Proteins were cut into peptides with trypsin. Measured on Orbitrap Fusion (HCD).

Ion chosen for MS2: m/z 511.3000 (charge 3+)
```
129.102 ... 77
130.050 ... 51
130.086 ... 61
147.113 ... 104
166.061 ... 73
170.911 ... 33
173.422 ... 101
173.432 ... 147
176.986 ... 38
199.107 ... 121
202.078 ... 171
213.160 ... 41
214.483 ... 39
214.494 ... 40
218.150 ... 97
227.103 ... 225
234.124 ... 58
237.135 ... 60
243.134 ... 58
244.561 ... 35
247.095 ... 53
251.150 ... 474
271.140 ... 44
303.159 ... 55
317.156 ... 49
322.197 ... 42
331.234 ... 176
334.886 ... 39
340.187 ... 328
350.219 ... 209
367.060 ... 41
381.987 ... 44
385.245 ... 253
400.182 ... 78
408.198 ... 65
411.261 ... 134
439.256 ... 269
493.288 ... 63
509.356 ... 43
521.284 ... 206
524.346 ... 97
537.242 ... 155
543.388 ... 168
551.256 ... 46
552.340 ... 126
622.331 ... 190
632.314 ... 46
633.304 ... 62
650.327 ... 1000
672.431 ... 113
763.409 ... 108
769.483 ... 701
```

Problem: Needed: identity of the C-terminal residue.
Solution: Lysine [K].

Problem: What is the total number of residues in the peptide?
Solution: 14 residues.

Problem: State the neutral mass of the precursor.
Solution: (m/z − 1.00728) × 3 = 1530.878 Da.

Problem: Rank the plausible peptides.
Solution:
  IHVGNELPELVLAK (prob. 99%)

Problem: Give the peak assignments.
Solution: {"y1": 147.113, "y2": 218.150, "y3": 331.234, "y5": 543.388, "y6": 672.431, "y7": 769.483, "y7^2": 385.245, "b2": 251.150, "b3": 350.219, "b5": 521.284, "b6": 650.327, "b7": 763.409, "y1-18": 129.102, "y1-17": 130.086, "b6-18": 632.314, "b6-17": 633.304, "b6-17^2": 317.156, "a5": 493.288, "a6": 622.331, "int. PE-28": 199.107, "int. LV": 213.160, "int. PE": 227.103, "int. HV": 237.135, "int. EL": 243.134, "int. VGN": 271.140, "int. ELP": 340.187, "int. VGNE": 400.182, "int. HVGN": 408.198, "int. PELV": 439.256, "int. PELVL": 552.340}